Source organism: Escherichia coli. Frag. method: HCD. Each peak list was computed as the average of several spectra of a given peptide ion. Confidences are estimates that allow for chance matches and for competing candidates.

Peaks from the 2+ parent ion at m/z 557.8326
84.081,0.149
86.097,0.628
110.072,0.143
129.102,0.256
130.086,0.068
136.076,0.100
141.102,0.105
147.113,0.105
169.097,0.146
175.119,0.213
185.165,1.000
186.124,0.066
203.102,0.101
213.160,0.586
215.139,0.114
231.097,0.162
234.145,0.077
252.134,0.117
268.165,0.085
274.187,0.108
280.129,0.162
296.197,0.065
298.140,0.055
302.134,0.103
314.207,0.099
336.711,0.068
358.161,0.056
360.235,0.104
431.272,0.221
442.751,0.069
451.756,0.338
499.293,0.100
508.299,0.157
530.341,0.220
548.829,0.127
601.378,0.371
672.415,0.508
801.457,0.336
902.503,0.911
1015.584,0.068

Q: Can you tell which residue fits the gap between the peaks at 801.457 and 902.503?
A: The two peaks differ by 101.046; this matches threonine (T), residue mass 101.048.

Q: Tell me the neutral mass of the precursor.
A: The m/z less the proton mass (1.00728), all multiplied by 2, is 1113.651 Da.

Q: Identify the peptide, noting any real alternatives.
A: VLTEAAVAGKR (very high, 99%)

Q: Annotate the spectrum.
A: imm. K-NH3 at 84.08 | imm. L/I at 86.10 | y1+ at 175.12 | a2+ at 185.17 | int(GK) at 186.12 | int(TE-CO) at 203.10 | b2+ at 213.16 | int(LT) at 215.14 | int(TE) at 231.10 | b3-H2O+ at 296.20 | int(TEA) at 302.13 | b3+ at 314.21 | y7++ at 336.71 | y3+ at 360.24 | y4+ at 431.27 | y9-H2O++ at 442.75 | y9++ at 451.76 | y10-H2O++ at 499.29 | y10++ at 508.30 | y5+ at 530.34 | p-H2O++ at 548.83 | y6+ at 601.38 | y7+ at 672.42 | y8+ at 801.46 | y9+ at 902.50 | y10+ at 1015.58

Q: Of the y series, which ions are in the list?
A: y1, y3, y4, y5, y6, y7, y8, y9 and y10.

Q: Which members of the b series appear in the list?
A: b2 and b3.

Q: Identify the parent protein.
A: DNA-directed RNA polymerase subunit beta' (rpoC, P0A8T7), residues 1331 to 1341.

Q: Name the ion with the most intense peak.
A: m/z: 185.165 | Ion: a2+ | Description: the first 2 residues (VL), charge 1+, minus CO